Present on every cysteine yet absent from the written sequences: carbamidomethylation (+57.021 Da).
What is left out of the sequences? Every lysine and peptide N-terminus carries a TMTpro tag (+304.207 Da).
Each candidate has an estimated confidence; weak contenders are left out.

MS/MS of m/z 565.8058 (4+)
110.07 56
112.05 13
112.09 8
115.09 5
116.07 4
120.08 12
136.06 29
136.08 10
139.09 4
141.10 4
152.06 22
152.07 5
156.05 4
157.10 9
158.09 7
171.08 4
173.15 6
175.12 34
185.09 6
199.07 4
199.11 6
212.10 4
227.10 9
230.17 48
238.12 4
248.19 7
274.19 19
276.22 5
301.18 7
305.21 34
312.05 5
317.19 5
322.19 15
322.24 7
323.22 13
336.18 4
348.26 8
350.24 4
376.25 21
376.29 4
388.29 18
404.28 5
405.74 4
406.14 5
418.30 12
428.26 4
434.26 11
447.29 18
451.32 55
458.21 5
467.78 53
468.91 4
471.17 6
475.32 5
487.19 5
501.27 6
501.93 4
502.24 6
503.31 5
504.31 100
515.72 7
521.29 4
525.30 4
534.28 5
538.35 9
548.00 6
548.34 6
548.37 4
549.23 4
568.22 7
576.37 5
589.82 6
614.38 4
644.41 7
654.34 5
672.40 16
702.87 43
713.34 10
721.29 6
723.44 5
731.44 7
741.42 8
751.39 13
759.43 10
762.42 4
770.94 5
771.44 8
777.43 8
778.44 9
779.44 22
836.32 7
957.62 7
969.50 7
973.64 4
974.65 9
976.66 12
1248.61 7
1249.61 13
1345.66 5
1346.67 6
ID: AAGPASPPEEDPERTK
Match confidence: firm, 99%
Formula: C85[13C]14H160N22[15N]4O33 | Monoisotopic mass: 2259.1992 Da | Intensity explained: 39% | Taxon: Homo sapiens | Residues the ladder does not order: P4-A5, P12-T15
Annotation: 112.09 (immonium R-NH3), 305.21 (intact tag), 348.26 (a1), 376.25 (b1), 447.29 (b2), 451.32 (y1), 467.78 (y5²⁺), 468.91 (y9³⁺), 471.17 (int(PEED)), 501.27 (y10³⁺), 504.31 (b3), 525.30 (y6²⁺), 568.22 (int(PPEED)), 589.82 (y7²⁺), 644.41 (a5), 654.34 (y8²⁺), 672.40 (b5), 702.87 (y9²⁺), 731.44 (a6), 741.42 (b6-H2O), 751.39 (y10²⁺), 759.43 (b6)
Apparently also in the isolation window: VATFHDCEDAAR, 3+, precursor 565.94. Ions: 175.12 (y1), 317.19 (y3), 475.32 (b2), 576.37 (b3), 721.29 (y6), 723.44 (b4), 836.32 (y7)

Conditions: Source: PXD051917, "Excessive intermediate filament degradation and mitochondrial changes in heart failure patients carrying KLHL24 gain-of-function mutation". Organism: Homo sapiens. For digestion, trypsin was used. The peptide ions were fragmented by HCD; the mass spectrometer was Orbitrap Exploris 480.